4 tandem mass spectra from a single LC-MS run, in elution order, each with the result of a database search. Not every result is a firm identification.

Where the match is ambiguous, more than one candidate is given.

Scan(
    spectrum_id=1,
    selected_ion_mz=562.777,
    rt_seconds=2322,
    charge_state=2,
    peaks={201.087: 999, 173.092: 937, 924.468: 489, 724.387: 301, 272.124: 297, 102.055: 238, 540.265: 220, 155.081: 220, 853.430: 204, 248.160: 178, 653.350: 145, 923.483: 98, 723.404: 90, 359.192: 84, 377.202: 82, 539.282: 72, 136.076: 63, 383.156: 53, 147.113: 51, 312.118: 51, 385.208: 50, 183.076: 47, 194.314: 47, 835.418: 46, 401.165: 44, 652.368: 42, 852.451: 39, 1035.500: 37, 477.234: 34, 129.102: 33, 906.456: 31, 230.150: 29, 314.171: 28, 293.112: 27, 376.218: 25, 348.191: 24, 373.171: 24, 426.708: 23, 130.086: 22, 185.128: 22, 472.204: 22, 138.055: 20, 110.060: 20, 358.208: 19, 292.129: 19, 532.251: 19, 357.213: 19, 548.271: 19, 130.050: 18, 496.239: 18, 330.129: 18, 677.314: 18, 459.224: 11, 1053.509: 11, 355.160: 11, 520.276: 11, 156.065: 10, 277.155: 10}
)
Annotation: y(1) +K at 147.113, y(2) +T at 248.160, y(3) +Q[Deamidated] at 377.202, y(4) +Y at 540.265, y(5) +L at 653.350, y(6) +A at 724.387, y(7) +E at 853.430, y(8) +A at 924.468, y(9) +E at 1053.509, b(2) +AE at 201.087, b(3) +A at 272.124, b(4) +E at 401.165, b(5) +A at 472.204, y(1)-H2O at 129.102, y(1)-NH3 at 130.086, y(2)-H2O at 230.150, y(3)-H2O at 359.192, y(7)-H2O at 835.418, y(8)-H2O at 906.456, y(9)-H2O at 1035.500, b(2)-H2O at 183.076, b(4)-H2O at 383.156, a(2) at 173.092, a(4) at 373.171, internal AL at 185.128, internal LY at 277.155, internal YQ[Deamidated] at 293.112, internal EAE-H2O at 312.118, internal EAL at 314.171, internal EAE at 330.129, internal ALY at 348.191, internal AEAL at 385.208, internal EALY at 477.234, imm E at 102.055, imm Y at 136.076
Leading candidate: AEAEALYQ[Deamidated]TK
Confidence: 0.99
Calculated monoisotopic mass: 1123.5397 Da

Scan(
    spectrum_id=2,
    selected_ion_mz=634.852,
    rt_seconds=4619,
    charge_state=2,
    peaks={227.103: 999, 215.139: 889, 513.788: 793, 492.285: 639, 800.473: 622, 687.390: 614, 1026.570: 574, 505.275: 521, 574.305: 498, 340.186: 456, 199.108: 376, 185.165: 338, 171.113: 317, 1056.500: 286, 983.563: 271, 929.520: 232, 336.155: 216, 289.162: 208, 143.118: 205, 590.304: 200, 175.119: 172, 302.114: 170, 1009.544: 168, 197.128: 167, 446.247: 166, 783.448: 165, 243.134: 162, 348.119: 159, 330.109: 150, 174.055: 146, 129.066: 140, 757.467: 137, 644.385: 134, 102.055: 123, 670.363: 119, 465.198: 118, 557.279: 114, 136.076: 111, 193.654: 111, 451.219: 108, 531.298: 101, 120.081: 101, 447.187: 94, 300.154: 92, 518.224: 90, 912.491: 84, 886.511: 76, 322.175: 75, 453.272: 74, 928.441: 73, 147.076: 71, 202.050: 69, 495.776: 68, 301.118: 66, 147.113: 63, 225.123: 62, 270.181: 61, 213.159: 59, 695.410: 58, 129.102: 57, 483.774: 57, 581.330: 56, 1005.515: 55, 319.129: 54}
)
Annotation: y(1) +R at 175.119, y(2) +N at 289.162, y(4) +Q[Deamidated]R at 574.305, y(5) +L at 687.390, y(6) +L at 800.473, y(7) +E at 929.520, y(8) +P at 1026.570, y(8)^2+ at 513.788, b(2) +EL at 243.134, b(3) +P at 340.186, y(4)-NH3 at 557.279, y(5)-NH3 at 670.363, y(6)-NH3 at 783.448, y(7)-NH3 at 912.491, y(8)-NH3 at 1009.544, y(8)-NH3^2+ at 505.275, b(2)-H2O at 225.123, b(3)-H2O at 322.175, b(4)-H2O at 451.219, a(1) at 102.055, a(2) at 215.139, internal PE-CO at 199.108, internal PE at 227.103, internal LPEL at 453.272
Leading candidate: ELPELLQ[Deamidated]RNR
Confidence: 0.50
Could also be: ELPELLQR[Deamidated]NR [0.35]; ELPELLQRN[Deamidated]R [0.15]
Protein's organism: Homo sapiens

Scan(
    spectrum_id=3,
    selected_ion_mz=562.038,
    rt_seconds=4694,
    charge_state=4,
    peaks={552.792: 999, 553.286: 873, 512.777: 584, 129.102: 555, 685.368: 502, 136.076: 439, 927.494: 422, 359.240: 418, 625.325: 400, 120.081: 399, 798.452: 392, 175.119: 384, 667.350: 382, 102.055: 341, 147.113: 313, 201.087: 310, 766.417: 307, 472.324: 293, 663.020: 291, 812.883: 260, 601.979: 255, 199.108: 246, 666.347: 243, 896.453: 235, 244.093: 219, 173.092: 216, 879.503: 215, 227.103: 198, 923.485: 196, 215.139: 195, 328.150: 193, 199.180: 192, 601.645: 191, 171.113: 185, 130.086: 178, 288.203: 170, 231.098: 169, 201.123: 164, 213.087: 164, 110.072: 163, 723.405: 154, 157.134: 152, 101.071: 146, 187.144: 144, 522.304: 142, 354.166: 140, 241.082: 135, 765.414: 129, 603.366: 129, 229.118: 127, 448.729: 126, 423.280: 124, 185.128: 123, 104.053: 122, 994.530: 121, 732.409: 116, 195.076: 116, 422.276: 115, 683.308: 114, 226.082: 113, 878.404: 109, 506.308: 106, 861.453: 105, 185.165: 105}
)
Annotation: y(1) +R at 175.119, y(2) +L at 288.203, y(3) +A at 359.240, y(4) +L at 472.324, y(5) +M at 603.366, y(6) +E at 732.409, y(7) +E at 861.453, y(14)^3+ at 601.645, y(15)^3+ +A at 625.325, y(16)^3+ +L at 663.020, b(2)-H2O at 241.082, b(3)-H2O at 354.166, b(13)-H2O^2+ at 812.883, b(14)-H2O^2+ at 878.404, a(1) at 102.055, a(2) at 231.098, imm M at 104.053, imm H at 110.072, imm Y at 136.076, y(14)^3+ 13C at 601.979
Leading candidate: EELAYLRKN[Deamidated]HEEEMLALR
Confidence: 0.95
Calculated monoisotopic mass: 2244.1209 Da | Protein's organism: Homo sapiens

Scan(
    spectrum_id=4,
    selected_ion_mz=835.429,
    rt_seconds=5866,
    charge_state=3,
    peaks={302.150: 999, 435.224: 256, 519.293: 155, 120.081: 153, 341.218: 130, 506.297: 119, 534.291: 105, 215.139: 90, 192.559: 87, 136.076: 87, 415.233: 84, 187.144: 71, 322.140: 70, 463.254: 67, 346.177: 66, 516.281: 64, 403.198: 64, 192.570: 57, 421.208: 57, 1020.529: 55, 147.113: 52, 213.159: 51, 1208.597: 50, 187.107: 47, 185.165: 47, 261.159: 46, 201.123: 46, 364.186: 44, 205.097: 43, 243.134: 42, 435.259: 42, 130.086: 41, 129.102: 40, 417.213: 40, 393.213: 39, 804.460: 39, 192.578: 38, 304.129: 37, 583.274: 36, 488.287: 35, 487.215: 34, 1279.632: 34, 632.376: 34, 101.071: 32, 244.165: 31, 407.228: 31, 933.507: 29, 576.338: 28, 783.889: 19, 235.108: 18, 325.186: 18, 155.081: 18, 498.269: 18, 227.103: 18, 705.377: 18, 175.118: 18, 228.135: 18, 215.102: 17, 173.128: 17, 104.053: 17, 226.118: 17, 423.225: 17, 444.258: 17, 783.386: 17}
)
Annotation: y(1) +K at 147.113, y(5) at 519.293, y(6) +L at 632.376, y(8) +TA at 804.460, y(9) +E at 933.507, y(10) +S at 1020.529, y(12) +GM at 1208.597, y(13) +A at 1279.632, b(2) +DV at 215.102, y(1)-H2O at 129.102, y(1)-NH3 at 130.086, b(4)-NH3^2+ at 235.108, a(2) at 187.107, imm M at 104.053, imm F at 120.081
Leading candidate: DVDRIIGLDQ[Deamidated]VAGMSETALPGAFK
Confidence: 0.80
Could also be: DVDRIIGLDQVAGMSETALPGAFK at M+1 [0.10]
Protein's organism: Homo sapiens

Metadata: Sampled organism(s): Homo sapiens. The sample: material: saliva; clinical group: healthy; fraction: 5. Cleaved with trypsin. Fragmentation used: HCD.